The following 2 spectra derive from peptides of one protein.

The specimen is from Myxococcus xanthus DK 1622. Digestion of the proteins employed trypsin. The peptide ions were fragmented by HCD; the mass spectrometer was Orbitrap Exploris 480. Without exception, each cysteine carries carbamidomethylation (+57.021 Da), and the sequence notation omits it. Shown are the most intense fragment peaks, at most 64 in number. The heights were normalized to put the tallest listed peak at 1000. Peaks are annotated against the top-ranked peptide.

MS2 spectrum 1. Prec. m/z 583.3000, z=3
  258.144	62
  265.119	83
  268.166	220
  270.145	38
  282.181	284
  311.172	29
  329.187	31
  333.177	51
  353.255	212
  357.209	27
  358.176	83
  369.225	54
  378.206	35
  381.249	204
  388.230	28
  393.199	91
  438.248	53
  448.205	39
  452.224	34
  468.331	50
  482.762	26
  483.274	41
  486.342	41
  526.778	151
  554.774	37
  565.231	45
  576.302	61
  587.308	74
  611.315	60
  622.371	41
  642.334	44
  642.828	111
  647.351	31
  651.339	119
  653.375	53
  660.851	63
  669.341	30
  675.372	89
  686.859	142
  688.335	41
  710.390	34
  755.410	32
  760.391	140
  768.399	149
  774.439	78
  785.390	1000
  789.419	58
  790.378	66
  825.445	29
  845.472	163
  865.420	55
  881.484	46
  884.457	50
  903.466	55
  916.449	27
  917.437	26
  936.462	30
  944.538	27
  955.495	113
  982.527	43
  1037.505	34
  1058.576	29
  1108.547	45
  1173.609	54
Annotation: 333.177 y3 +GEK; 448.205 y4 +D; 576.302 y5 +K; 675.372 y6 +V; 774.439 y7 +V; 845.472 y8 +A; 944.538 y9 +V; 1058.576 y10 +N; 1173.609 y11 +D; 587.308 y11++; 651.339 y12++ +Q; 686.859 y13++ +A; 760.391 y14++ +F; 258.144 y2-H2O; 329.187 y6-H2O++; 642.828 y12-NH3++; 358.176 b3-H2O; 642.334 b12-NH3++
What it could be:
* EVFAQDNVAVVKDGEK: 0.99
Looks chimeric with: LPAVPGNEGVGR/2 at m/z 583.32, with 282.181 b3; 381.249 b4; 388.230 y4; 688.335 y7; 785.390 y8; 884.457 y9; 955.495 y10

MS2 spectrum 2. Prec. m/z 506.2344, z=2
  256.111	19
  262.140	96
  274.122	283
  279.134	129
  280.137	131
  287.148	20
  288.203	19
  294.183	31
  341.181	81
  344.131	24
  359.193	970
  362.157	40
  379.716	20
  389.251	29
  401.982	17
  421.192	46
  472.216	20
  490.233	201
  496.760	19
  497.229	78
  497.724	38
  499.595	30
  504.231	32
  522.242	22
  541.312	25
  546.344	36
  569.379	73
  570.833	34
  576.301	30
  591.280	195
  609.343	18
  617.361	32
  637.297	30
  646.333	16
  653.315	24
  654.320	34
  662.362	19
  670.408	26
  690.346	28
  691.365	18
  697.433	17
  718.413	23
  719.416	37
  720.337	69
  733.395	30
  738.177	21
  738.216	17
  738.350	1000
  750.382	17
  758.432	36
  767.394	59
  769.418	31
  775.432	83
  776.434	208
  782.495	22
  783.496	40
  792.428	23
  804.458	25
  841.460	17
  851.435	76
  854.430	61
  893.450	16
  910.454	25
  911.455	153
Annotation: 262.140 y2 +DK; 359.193 y3 +P; 490.233 y4 +M; 591.280 y5 +T; 738.350 y6 +F; 851.435 y7 +I; 274.122 b2 +CI; 421.192 b3 +F; 522.242 b4 +T; 341.181 y3-H2O; 720.337 y6-H2O; 256.111 b2-H2O; 504.231 b4-H2O; 497.229 precursor-H2O++; 497.724 precursor-NH3++; 344.131 internal-MPD
What it could be:
* CIFTMPDK: 0.99

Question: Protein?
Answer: Cystathionine beta-synthase (MXAN_2041, Q1DAQ3).

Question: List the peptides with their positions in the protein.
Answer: CIFTMPDK (90-97), EVFAQDNVAVVKDGEK (421-436).

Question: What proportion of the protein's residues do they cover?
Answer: The peptides include 24 of the 455 residues of the protein (5%).